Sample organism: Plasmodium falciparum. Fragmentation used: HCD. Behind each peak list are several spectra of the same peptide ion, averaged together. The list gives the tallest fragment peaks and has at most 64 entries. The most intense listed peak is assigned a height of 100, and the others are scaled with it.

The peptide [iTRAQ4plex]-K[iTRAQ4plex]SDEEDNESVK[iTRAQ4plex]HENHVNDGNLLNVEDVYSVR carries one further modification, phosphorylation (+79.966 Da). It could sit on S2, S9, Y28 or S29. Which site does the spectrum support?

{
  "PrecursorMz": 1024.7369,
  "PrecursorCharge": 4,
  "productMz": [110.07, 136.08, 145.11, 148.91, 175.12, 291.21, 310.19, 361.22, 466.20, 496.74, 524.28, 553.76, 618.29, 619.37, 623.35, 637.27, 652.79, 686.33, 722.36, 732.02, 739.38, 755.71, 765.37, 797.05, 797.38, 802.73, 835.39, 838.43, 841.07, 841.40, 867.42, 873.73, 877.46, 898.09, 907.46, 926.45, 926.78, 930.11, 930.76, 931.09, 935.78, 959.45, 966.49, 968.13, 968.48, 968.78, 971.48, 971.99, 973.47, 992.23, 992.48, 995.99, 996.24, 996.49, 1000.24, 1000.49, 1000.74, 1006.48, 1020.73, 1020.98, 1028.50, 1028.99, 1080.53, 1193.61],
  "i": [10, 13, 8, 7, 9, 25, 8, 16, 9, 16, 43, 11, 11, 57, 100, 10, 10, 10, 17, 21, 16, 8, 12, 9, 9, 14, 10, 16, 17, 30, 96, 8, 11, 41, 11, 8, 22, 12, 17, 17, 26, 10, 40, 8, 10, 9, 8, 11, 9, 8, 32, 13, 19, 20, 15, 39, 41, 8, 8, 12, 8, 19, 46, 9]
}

The assignment to S9 agrees with b6^2 at 496.74, b3 at 619.37 and b6 at 992.48, while the assignment to S2 does not. What is seen for y5 at 623.35, y7 at 867.42 and y9 at 1080.53 fits S9 and does not fit Y28. Putting the modification on S9 matches y5 at 623.35, y7 at 867.42 and y9 at 1080.53; putting it on S29 does not. The site is S9, that is, [iTRAQ4plex]-K[iTRAQ4plex]SDEEDNES[Phospho]VK[iTRAQ4plex]HENHVNDGNLLNVEDVYSVR.

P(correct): 99%
Ion assignments: immonium H at 110.07, immonium Y at 136.08, whole tag at 145.11, y1 at 175.12, b3^2 at 310.19, y3 at 361.22, internal HVND at 466.20, b6^2 at 496.74, y4 at 524.28, b7^2 at 553.76, b8^2 at 618.29, b3 at 619.37, y5 at 623.35, b9-H3PO4^2 at 652.79, y18^3 at 686.33, y13^2 at 739.38, b16^3 at 797.38, b17^3 at 835.39, b11-H3PO4^2 at 838.43, y7 at 867.42, b18^3 at 873.73, b5 at 877.46, b20^3 at 930.76, b20^3 iso1 at 931.09, y8 at 966.49, b13-H3PO4^2 at 971.48, y17^2 at 971.99, b6 at 992.48, precursor-H3PO4^4 at 1000.24, precursor-H3PO4^4 iso1 at 1000.49, precursor-H3PO4^4 iso2 at 1000.74, b14-H3PO4^2 at 1028.50, y18^2 at 1028.99, y9 at 1080.53, y10 at 1193.61